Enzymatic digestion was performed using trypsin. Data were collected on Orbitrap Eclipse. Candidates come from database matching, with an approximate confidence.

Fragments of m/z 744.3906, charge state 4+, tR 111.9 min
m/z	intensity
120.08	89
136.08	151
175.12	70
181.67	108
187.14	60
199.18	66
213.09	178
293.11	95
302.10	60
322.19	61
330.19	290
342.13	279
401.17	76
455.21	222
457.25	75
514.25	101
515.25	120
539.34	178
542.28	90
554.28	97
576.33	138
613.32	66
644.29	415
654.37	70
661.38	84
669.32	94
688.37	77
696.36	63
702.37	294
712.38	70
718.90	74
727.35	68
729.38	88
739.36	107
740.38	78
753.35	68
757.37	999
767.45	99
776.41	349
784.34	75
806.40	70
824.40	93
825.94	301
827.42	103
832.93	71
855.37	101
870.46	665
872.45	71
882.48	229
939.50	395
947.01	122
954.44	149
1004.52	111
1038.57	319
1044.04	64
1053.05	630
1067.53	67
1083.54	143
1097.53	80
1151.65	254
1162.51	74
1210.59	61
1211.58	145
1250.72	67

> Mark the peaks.
y4 (539.34), y5 +D (654.37), y6 +I (767.45), y7 +D (882.48), y8 +G (939.50), y9 +V (1038.57), y10 +I (1151.65), y10²⁺ (576.33), y11 +V (1250.72), y12²⁺ +A (661.38), y13²⁺ +D (718.90), y14²⁺ +D (776.41), y15²⁺ +V (825.94), y17²⁺ +EL (947.01), y18²⁺ +D (1004.52), y19²⁺ +P (1053.05), y19³⁺ (702.37), b5 (515.25), b6 +E (644.29), b7 +I (757.37), b8 +I (870.46), b11 +PDE (1211.58), b13²⁺ +LV (712.38), y19-H2O²⁺ (1044.04), b7-H2O (739.36), a7 (729.38), int(PD) (213.09), int(DDA) (302.10), int(PDE) (342.13), int(EAAE) (401.17), int(IPDE) (455.21), int(PDELV) (554.28)

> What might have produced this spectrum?
KDEAAEIIPDELVDDAVIVGDIDHVRK
ID confidence: high

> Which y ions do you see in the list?
y4, y5, y6, y7, y8, y9, y10, y11, y12, y13, y14, y15, y17, y18 and y19.

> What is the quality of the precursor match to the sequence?
Theoretical m/z = 744.3897, thus error = +1.3 ppm.